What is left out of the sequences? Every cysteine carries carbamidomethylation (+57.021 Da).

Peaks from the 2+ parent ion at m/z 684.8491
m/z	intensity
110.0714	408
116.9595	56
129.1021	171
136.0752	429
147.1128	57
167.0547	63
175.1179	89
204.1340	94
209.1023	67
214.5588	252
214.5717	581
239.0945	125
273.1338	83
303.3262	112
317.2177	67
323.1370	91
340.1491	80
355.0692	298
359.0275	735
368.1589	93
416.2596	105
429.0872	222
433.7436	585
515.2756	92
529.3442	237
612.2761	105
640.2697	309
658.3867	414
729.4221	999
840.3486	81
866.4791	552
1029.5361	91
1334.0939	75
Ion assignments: 175.12 y1 +R, 416.26 y3 +LQ, 529.34 y4 +L, 658.39 y5 +E, 729.42 y6 +A, 866.48 y7 +H, 433.74 y7^2, 1029.54 y8 +Y, 515.28 y8^2, 340.15 b3 +(-17.03)-QEV, 640.27 b5 +YH, 840.35 b7 +AE, 612.28 a5, 209.10 int. HA, 110.07 imm(H), 136.08 imm(Y)
Candidates:
* (-17.03)-QEVYHAELLQR (0.99)
Mods: cyclisation to pyroglutamate on the N-terminus; Monoisotopic mass: 1367.6834 Da; Precursor mass error: +0.2 ppm; Intensity explained: 59%; Bond coverage: 7 of 10; Protein: Rubrerythrin subfamily (NAMH_1225, B9L5I0); Location: 258-268; Precursor neutral mass: 1367.684 Da; Order not fixed by the main ion series: Q1-V3, L9-Q10

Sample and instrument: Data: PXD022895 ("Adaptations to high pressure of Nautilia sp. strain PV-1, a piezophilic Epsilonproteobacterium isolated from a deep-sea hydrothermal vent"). The sample comes from Nautilia sp. PV-1. The sample: strain: PV-1; material: cells; genome: NZ_CP026530. Peptides were produced with trypsin as the protease. Mass spectrometer: Q Exactive HF.